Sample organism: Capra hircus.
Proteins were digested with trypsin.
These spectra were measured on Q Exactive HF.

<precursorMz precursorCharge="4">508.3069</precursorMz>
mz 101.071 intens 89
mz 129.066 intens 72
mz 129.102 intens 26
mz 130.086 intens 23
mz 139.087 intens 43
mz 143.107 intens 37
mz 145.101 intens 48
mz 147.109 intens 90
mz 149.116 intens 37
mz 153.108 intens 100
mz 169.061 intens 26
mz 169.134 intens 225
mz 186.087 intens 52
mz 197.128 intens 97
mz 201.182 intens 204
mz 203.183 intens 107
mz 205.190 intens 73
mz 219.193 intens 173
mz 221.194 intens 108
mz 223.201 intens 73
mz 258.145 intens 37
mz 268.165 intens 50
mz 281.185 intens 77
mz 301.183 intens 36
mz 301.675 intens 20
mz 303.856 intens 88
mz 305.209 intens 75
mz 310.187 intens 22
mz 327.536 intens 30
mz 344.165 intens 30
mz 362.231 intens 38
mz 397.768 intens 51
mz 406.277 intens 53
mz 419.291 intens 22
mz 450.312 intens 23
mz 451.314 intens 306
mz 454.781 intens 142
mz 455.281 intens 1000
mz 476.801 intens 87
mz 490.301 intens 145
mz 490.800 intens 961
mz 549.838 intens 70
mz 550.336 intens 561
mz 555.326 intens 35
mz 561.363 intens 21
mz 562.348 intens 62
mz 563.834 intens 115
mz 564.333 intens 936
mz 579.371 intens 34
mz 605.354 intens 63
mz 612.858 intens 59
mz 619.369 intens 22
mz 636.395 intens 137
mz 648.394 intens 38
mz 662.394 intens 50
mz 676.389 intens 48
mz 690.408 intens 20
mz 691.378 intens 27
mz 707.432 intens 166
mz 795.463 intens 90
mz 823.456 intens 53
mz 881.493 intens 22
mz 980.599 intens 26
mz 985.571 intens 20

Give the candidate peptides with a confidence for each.
[iTRAQ8plex]-GK[iTRAQ8plex]DAFPVAGQK[iTRAQ8plex] [99%]

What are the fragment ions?
immonium Q 101.071, int. AG 129.066, int. PV-CO 169.134, int. GQ 186.087, int. PV 197.128, int. PVA 268.165, cleaved tag 305.209, y3-NH3++ 310.187, b1+ 362.231, b2++ 397.768, y1+ 451.314, b3++ 455.281, b4++ 490.800, b5-H2O++ 555.326, y2-H2O+ 561.363, y2-NH3+ 562.348, b5++ 564.333, y2+ 579.371, b6++ 612.858, y3-NH3+ 619.369, y3+ 636.395, b7++ 662.394, y4-NH3+ 690.408, y4+ 707.432, b4+ 980.599

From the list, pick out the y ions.
y1, y2, y3 and y4.